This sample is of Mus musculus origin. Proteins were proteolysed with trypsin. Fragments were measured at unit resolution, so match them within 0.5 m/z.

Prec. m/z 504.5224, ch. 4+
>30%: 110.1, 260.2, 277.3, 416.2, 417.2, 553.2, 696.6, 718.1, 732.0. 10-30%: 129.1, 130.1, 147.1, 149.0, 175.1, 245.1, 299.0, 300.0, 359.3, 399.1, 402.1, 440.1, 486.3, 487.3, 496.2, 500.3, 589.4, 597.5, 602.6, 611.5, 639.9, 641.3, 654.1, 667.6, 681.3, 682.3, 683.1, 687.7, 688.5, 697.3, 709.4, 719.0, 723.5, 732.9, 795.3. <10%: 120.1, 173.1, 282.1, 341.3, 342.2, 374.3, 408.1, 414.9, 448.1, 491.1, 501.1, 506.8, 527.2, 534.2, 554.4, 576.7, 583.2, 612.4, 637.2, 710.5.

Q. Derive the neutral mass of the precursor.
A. 2014.060 Da, the result of (m/z minus 1.00728) times 4.

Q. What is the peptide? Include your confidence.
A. RLFSHPREPTLGAHGPSR
P(correct): 0.99
Other possibilities: none

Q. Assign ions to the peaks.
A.
- 175.1: y1+
- 359.3: y3+
- 416.2: y4+
- 553.2: y5+
- 277.3: y5++
- 681.3: y7+
- 641.3: b5+
- 611.5: b10++
- 696.6: b12++
- 732.0: b13++
- 342.2: y3-NH3+
- 486.3: b4-H2O+
- 129.1: a1+
- 110.1: imm. H
- 120.1: imm. F
- 554.4: y5+ isotope

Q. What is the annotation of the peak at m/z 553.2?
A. m/z 553.2 is due to y5+, that is, the last 5 residues (HGPSR), charge 1+.